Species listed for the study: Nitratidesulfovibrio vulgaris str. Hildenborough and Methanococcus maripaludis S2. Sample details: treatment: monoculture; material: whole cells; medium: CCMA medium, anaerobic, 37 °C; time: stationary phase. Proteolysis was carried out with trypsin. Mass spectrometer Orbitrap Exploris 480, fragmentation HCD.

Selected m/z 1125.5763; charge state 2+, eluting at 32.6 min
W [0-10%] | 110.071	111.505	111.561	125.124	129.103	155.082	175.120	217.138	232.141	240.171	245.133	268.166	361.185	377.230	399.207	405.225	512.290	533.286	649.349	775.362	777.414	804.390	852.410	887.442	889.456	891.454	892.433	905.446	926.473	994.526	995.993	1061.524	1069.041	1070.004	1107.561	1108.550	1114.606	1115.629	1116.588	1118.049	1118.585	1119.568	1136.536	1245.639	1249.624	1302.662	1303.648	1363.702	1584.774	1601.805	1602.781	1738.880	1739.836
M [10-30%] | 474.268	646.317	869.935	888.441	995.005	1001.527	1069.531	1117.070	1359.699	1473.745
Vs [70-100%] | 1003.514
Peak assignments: 175.120 y1, 232.141 y2, 361.185 y3, 474.268 y4, 646.317 y6, 775.362 y7, 888.441 y8, 1001.527 y9, 1114.606 y10, 1302.662 y12, 1359.699 y13, 1473.745 y14, 1601.805 y15, 1738.880 y16, 869.935 y16²⁺, 926.473 y17²⁺, 1003.514 y19²⁺, 1069.041 y20²⁺, 245.133 b2, 399.207 b4, 512.290 b5, 649.349 b6, 777.414 b7, 891.454 b8, 1136.536 b11, 1249.624 b12, 1584.774 y15-NH3, 995.005 y19-NH3²⁺, 217.138 a2, 1108.550 a11, 1117.070 prec-NH3²⁺, 155.082 int PG, 268.166 int PGI, 405.225 int PGIH, 533.286 int PGIHQ, 110.071 H immonium
Candidate sequences:
1. IMPGIHQNGGMIIIEGDIEGR	0.99
Theoretical neutral mass: 2249.1297 Da | From protein: Tungsten-containing formylmethanofuran dehydrogenase 2 subunit C (fwdC, P0CW43) | Neutral mass: 2249.138 Da | Residues whose order the peaks leave open: P3-G4, G10-M11, G16-D17